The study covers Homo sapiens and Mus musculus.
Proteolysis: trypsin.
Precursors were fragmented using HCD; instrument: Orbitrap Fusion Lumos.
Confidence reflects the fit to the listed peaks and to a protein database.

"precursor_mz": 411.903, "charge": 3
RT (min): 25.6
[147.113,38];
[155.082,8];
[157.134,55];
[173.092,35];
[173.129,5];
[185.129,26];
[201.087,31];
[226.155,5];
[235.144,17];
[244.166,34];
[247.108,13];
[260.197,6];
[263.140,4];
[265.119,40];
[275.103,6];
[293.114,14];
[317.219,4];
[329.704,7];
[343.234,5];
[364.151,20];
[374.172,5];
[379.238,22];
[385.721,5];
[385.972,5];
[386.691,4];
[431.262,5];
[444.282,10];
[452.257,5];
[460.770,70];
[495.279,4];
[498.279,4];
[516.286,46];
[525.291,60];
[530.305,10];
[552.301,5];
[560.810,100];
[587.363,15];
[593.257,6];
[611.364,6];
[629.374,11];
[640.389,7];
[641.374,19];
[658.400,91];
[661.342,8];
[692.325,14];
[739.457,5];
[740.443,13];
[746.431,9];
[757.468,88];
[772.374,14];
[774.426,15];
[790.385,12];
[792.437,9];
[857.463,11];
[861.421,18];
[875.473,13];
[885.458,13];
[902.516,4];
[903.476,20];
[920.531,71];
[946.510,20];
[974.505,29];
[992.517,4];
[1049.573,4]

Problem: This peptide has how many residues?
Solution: Number of residues: 11.

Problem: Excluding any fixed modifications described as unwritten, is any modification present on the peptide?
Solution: None to report.

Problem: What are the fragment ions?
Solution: 147.113 = y1 | 260.197 = y2 | 317.219 = y3 | 431.262 = y4 | 587.363 = y5 | 658.400 = y6 | 329.704 = y6^2 | 757.468 = y7 | 379.238 = y7^2 | 920.531 = y8 | 460.770 = y8^2 | 1049.573 = y9 | 525.291 = y9^2 | 560.810 = y10^2 | 185.129 = b2 | 974.505 = b9 | 641.374 = y6-17 | 740.443 = y7-17 | 452.257 = y8-17^2 | 516.286 = y9-18^2 | 552.301 = y10-17^2 | 157.134 = a2 | 946.510 = a9 | 173.092 = internal AE-28 | 201.087 = internal AE | 235.144 = internal YV-28 | 263.140 = internal YV | 265.119 = internal EY-28 | 275.103 = internal EY-18 | 293.114 = internal EY | 364.151 = internal AEY

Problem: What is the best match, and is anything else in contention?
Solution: LAEYVARNGLK (prob. 0.99)

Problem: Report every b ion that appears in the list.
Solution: b2 and b9.